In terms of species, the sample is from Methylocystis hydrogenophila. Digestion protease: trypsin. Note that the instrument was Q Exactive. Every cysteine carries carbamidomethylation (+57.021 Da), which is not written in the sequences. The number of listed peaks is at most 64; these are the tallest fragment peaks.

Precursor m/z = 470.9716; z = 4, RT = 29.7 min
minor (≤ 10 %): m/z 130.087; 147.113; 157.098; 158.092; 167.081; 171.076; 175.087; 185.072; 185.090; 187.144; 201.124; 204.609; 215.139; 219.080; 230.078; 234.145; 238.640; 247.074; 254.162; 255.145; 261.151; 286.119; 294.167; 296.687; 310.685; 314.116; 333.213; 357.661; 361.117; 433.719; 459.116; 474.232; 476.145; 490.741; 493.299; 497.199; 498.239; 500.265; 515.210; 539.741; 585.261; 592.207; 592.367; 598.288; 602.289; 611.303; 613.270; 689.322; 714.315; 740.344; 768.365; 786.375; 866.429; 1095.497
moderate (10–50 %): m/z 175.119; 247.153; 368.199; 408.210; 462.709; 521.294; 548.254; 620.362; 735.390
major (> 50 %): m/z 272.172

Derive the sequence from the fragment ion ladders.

The precursor m/z of 470.9716 at charge 4+ translates to a neutral mass of 1879.857 Da.

y ladder (C-terminus first), start = water + proton (19.018):
y1 175.119: +156.101 = R
y2 272.172: +97.053 = P
y4 474.232: +202.060 = a gap, perhaps A + M, or D + S
y5 602.289: +128.057 = Q
y6 689.322: +87.033 = S
y7 786.375: +97.053 = P
From the last y ion up to MH+: 1094.49 = an open gap

b series, read from the N-terminus, beginning at a proton (1.007):
b2 294.167: +293.160 = a gap, perhaps H + R
b3 408.210: +114.043 = N
b4 521.294: +113.084 = L/I
b5 620.362: +99.068 = V
b6 735.390: +115.028 = D
b7 866.429: +131.039 = M
b9 1095.497: +229.068 = a gap, perhaps D + N

Combined: <gap 293.160>NLVDM<gap 229.068>PSQ<gap 202.060>PR. These steps give only the mass of each gap. L stands for leucine or isoleucine, which have the same mass.

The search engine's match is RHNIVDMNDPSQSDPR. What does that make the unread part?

- RH: calculated 293.160, observed 293.160
- ND: calculated 229.070, observed 229.068
- SD: calculated 202.059, observed 202.060
Its calculated mass is 1879.860 Da, and the precursor gives 1879.857.

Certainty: 99%
Peak annotations: 158.092 -> y1-NH3, 175.119 -> y1, 204.609 -> b3++, 219.080 -> int. DM-CO, 230.078 -> int. ND, 247.074 -> int. DM, 254.162 -> y2-H2O, 255.145 -> y2-NH3, 261.151 -> b4++, 272.172 -> y2, 294.167 -> b2, 310.685 -> b5++, 361.117 -> int. DMN, 368.199 -> b6++, 408.210 -> b3, 433.719 -> b7++, 474.232 -> y4, 476.145 -> int. DMND, 490.741 -> b8++, 493.299 -> a4, 515.210 -> int. PSQSD, 521.294 -> b4, 539.741 -> b9-NH3++, 548.254 -> b9++, 585.261 -> y5-NH3, 592.367 -> a5, 602.289 -> y5, 620.362 -> b5, 689.322 -> y6, 735.390 -> b6, 768.365 -> y7-H2O, 786.375 -> y7, 866.429 -> b7, 1095.497 -> b9